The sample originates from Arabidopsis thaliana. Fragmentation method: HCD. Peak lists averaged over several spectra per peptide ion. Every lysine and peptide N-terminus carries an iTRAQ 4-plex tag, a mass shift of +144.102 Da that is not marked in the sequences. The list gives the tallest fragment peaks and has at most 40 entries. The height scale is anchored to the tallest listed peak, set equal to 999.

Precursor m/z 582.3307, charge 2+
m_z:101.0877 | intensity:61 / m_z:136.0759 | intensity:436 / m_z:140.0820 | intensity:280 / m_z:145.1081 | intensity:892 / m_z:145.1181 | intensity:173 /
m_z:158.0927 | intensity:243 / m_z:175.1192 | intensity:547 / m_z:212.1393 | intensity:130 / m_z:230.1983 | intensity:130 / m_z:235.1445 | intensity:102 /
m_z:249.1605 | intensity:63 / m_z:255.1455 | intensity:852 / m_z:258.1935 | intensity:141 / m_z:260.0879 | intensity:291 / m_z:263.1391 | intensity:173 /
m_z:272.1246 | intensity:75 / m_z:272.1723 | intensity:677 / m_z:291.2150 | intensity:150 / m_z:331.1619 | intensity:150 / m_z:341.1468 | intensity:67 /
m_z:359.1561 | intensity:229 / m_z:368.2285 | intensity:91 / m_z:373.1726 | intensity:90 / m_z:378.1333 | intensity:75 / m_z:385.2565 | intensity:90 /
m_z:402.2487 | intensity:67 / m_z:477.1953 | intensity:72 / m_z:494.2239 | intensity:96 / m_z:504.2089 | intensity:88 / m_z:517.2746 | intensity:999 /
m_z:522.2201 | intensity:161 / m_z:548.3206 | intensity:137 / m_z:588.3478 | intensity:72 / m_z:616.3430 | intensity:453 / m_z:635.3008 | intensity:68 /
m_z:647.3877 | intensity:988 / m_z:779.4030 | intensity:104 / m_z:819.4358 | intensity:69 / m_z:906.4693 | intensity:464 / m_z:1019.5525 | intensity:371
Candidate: ISGDVYIPR
ID confidence: 0.99
Lower-ranked matches: none found
PTMs: only the fixed ones | Calculated monoisotopic mass: 1162.6468 Da | Cleavages seen: 8 of 8 | Source protein: V-type proton ATPase catalytic subunit A (VHA-A, O23654) | Residues: 115-123 | Taxon: Arabidopsis thaliana | Residues the ladder does not order: none
Assigned peaks:
- y1 +R, 175.1192
- y2 +P, 272.1723
- y3 +I, 385.2565
- y4 +Y, 548.3206
- y5 +V, 647.3877
- y7 +GD, 819.4358
- y8 +S, 906.4693
- b1 +I, 258.1935
- b3 +SG, 402.2487
- b4 +D, 517.2746
- b5 +V, 616.3430
- b6 +Y, 779.4030
- y1-NH3, 158.0927
- y2-NH3, 255.1455
- y3-NH3, 368.2285
- a1, 230.1983
- a5, 588.3478
- internal VY-CO, 235.1445
- internal SGD, 260.0879
- internal VY, 263.1391
- internal GDV, 272.1246
- internal SGDV, 359.1561
- Imm-Y, 136.0759
- whole tag, 145.1081